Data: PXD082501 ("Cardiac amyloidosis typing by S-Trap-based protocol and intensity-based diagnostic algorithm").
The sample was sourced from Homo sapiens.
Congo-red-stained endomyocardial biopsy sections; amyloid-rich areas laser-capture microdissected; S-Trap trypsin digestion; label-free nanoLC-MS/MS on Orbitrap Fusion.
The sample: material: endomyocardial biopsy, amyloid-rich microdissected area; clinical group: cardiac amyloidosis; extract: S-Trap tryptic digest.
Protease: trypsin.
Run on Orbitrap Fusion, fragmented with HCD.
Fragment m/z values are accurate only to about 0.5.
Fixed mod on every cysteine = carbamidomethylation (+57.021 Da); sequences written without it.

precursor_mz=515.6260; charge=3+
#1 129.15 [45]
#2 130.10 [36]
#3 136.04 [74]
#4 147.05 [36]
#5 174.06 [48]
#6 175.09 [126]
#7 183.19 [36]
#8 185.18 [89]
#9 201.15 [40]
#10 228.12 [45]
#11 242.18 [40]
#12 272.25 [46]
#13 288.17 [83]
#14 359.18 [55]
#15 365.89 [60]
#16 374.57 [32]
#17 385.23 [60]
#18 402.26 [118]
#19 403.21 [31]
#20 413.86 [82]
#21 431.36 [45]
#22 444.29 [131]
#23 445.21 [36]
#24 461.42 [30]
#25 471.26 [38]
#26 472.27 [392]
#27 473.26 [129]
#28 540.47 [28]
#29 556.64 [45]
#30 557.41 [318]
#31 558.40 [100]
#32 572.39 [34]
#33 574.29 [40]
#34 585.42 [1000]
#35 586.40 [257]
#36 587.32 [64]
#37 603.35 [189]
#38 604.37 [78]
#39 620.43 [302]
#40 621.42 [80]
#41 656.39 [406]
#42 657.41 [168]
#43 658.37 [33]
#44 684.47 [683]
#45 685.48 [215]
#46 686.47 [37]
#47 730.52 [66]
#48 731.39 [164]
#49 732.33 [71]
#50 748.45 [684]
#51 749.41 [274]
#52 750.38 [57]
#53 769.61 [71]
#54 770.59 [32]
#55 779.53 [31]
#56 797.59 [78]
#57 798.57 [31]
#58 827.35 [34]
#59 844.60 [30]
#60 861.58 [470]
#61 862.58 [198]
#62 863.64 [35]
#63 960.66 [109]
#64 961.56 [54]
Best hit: RDSLLVIQW[Dioxidation]NIR (confidence 90%)
PTMs: dioxidation on W9
Molecular formula: C68H113N21O20
Theoretical neutral mass: 1543.8471 Da
Intensity explained: 78%
Taxon: Homo sapiens
Measured neutral mass: 1543.856 Da
Peak assignments:
129.15	a1
175.09	y1
272.25	b2
288.17	y2
359.18	b3
385.23	y3-17
402.26	y3
403.21	y3 isotope
431.36	y6^2+
444.29	a4
472.27	b4
473.26	b4 isotope
557.41	a5
572.39	b9^2+
585.42	b5
586.40	b5 isotope
603.35	y4-17
604.37	y4-17 isotope
620.43	y4
621.42	y4 isotope
684.47	b6
685.48	b6 isotope
730.52	y5-18
731.39	y5-17
732.33	y5-17 isotope
748.45	y5
749.41	y5 isotope
779.53	b7-18
797.59	b7
798.57	b7 isotope
861.58	y6
862.58	y6 isotope
960.66	y7
961.56	y7 isotope